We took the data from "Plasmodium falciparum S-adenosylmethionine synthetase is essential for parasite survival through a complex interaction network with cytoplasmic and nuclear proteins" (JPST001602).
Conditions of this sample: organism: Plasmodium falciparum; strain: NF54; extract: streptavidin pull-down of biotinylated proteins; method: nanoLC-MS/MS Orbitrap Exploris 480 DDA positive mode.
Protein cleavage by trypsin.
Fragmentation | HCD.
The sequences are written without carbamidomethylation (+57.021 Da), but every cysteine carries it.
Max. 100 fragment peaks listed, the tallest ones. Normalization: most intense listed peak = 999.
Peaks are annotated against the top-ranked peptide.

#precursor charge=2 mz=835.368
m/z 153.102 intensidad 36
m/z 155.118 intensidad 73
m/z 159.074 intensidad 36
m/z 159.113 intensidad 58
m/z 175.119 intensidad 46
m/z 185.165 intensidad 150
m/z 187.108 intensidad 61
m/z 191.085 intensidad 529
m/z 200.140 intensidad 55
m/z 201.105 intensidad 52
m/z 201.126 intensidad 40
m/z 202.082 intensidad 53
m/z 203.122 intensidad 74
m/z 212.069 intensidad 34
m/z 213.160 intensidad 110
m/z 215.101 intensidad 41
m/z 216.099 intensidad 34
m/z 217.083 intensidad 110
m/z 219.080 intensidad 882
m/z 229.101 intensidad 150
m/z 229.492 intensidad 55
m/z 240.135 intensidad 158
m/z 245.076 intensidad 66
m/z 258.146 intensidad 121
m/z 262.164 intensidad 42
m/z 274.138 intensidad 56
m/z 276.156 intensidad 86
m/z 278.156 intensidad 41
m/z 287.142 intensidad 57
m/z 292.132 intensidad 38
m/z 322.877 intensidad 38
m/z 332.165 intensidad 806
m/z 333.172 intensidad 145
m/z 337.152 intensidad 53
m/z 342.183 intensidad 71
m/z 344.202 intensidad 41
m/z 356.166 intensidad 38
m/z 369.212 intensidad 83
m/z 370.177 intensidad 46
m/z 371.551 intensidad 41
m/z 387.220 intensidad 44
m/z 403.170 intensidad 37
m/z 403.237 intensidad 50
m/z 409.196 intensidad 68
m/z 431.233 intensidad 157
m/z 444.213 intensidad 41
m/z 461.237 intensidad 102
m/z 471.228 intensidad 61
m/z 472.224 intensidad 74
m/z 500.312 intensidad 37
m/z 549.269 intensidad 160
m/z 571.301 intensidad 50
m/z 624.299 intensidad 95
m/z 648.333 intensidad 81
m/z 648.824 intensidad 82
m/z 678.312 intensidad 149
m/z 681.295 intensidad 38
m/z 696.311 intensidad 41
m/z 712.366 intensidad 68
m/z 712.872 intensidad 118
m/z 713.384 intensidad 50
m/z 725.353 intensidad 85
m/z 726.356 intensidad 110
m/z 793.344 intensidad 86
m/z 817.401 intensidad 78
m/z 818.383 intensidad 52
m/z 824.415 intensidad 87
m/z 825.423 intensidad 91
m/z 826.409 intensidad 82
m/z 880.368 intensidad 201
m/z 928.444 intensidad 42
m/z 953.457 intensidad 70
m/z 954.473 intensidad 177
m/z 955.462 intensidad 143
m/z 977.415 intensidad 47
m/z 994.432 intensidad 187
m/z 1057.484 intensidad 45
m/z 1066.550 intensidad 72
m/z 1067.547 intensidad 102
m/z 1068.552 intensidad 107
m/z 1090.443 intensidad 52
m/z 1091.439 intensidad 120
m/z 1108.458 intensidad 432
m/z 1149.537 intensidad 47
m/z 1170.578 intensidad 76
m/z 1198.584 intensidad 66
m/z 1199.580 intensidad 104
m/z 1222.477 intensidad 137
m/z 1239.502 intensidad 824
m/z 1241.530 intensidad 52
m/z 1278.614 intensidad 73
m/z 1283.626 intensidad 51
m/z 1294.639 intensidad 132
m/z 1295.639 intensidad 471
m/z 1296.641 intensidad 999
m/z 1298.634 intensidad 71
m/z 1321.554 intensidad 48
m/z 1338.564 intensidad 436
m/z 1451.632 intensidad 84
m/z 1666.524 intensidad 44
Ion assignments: 219.080 = b2, 1239.502 = y10, 332.165 = b3, 191.085 = a2, 1338.564 = y11, 1108.458 = y9, 880.368 = y7, 549.269 = y4, 431.233 = b4, 185.165 = IV-CO internal, 678.312 = y5, 1222.477 = y10-NH3, 258.146 = y2-H2O, 1091.439 = y9-NH3, 217.083 = DE-CO internal, 213.160 = IV internal, 793.344 = y6, 276.156 = y2, 245.076 = DE internal, 202.082 = NS internal, 1090.443 = y9-H2O, 403.237 = a4, 1321.554 = y11-NH3, 344.202 = MIV internal
Sequences that fit:
1. SMIVMNNSDECIEK, high, 99%
Formula: C66H112N18O26S3
Share of listed intensity explained: 46%
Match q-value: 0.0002
Measured neutral mass: 1668.721 Da
Looks chimeric with: SVSIILEHSENVNTK (2+), giving 187.108 = b2, 274.138 = b3, 500.312 = b5, 928.444 = y8, 1170.578 = y10